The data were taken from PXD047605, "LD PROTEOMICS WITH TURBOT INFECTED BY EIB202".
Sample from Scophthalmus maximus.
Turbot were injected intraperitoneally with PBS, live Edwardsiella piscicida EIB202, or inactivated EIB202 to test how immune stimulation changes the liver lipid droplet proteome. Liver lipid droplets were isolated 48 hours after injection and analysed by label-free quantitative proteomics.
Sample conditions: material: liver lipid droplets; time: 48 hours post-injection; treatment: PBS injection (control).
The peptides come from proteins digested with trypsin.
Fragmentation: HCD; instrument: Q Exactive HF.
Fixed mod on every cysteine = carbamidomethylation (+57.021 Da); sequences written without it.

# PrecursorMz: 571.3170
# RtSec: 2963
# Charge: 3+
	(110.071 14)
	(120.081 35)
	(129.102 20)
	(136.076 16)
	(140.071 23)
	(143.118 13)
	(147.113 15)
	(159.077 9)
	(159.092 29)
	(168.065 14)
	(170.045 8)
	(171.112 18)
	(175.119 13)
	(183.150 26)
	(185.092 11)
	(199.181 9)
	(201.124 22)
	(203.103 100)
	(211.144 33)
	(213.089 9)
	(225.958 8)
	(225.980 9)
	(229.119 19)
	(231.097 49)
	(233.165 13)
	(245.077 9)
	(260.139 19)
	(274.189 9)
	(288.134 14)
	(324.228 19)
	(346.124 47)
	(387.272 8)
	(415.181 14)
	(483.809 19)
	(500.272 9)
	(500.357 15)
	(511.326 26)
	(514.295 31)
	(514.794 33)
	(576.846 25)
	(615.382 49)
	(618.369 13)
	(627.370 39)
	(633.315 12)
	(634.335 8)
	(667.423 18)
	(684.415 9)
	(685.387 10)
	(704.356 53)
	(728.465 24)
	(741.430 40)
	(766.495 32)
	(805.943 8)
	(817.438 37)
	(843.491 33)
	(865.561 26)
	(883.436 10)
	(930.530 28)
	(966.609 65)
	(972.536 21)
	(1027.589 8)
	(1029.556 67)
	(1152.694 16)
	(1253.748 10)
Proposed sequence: TEDITWTVVRPPGLK, 99%
Modifications: none
Molecular formula: C78H126N20O23
Calculated mass: 1710.9305 Da
Intensity explained: 41%
Neutral mass: 1710.929 Da
Order not shown by the fragments: P11-L14
Fragment annotation:
y1-H2O 129.102
y1 147.113
imm W 159.092
a2 203.103
b2-H2O 213.089
b2 231.097
b3 346.124
y9²⁺ 483.809
y5 511.326
y10²⁺ 576.846
y11-H2O²⁺ 618.369
y11²⁺ 627.370
y6 667.423
y13²⁺ 741.430
y7 766.495
y14²⁺ 805.943
y8 865.561
y9 966.609
y10 1152.694
y11 1253.748
Probably co-isolated: LGEDIDLIVR (2+, m/z 571.82): b2 171.112, y1 175.119, y2 274.189, y3 387.272, b4 415.181, y4 500.357, y5 615.382, y6 728.465, y7 843.491, y8 972.536, y9 1029.556